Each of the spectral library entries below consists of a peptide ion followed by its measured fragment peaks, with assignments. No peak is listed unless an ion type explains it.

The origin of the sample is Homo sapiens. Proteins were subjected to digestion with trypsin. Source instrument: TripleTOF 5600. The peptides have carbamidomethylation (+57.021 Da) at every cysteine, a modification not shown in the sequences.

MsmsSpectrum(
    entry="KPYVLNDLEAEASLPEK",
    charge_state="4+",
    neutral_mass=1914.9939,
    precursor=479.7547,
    ions=[(86.0952, 921, "Imm-L/I"), (276.1545, 168, "y2"), (373.2117, 999, "y3"), (487.2430, 157, "y9(2+)"), (488.2795, 257, "b4"), (573.3336, 243, "y5"), (644.3608, 298, "y6"), (813.4136, 157, "b7-17"), (830.4391, 159, "b7"), (844.4492, 177, "y8")]
)
Reliability: 99%

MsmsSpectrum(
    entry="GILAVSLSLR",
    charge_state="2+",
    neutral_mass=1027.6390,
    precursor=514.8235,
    ions=[(86.0961, 496, "Imm-L/I"), (143.1176, 425, "a2"), (171.1131, 354, "b2"), (175.1184, 354, "y1"), (284.1936, 283, "b3"), (355.2305, 445, "b4"), (375.2357, 283, "y3"), (575.3564, 999, "y5"), (674.4223, 937, "y6"), (745.4660, 935, "y7"), (858.5315, 786, "y8")]
)
Reliability: 99%

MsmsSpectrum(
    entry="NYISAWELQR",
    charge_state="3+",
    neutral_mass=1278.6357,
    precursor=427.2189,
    ions=[(86.0940, 134, "Imm-L/I"), (102.0554, 134, "Imm-E"), (136.0735, 80, "Imm-Y"), (159.0891, 397, "Imm-W"), (175.1160, 121, "y1"), (250.1139, 407, "a2"), (278.1119, 324, "b2"), (303.1780, 420, "y2"), (345.1534, 93, "internal SAW"), (357.1889, 53, "y5-18(2+)"), (391.1933, 204, "b3"), (399.2275, 57, "y3-17"), (416.2610, 999, "y3"), (460.2242, 57, "b4-18"), (461.2108, 60, "b4-17"), (527.2952, 361, "y4-18"), (531.2551, 136, "b5-18"), (545.3034, 988, "y4"), (549.2691, 113, "b5"), (718.3210, 27, "b6-17"), (731.3735, 187, "y5"), (889.4532, 214, "y7")]
)
Reliability: 99%

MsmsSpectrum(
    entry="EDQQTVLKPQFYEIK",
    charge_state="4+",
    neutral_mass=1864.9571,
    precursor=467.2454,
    ions=[(86.0976, 420, "Imm-L/I"), (120.0826, 871, "Imm-F"), (129.1039, 999, "y1-18"), (130.0871, 220, "y1-17"), (136.0736, 271, "Imm-Y"), (147.1105, 273, "y1"), (227.0690, 244, "b2-18"), (260.1979, 295, "y2"), (355.1260, 390, "b3-18"), (371.2228, 220, "y3-18"), (389.2366, 220, "y3"), (520.2791, 244, "b9(2+)"), (552.3027, 195, "y4"), (583.3375, 475, "y9(2+)"), (584.2415, 227, "b5-18"), (632.8734, 326, "y10(2+)"), (699.3625, 368, "y5"), (924.4810, 741, "y7")]
)
Reliability: 99%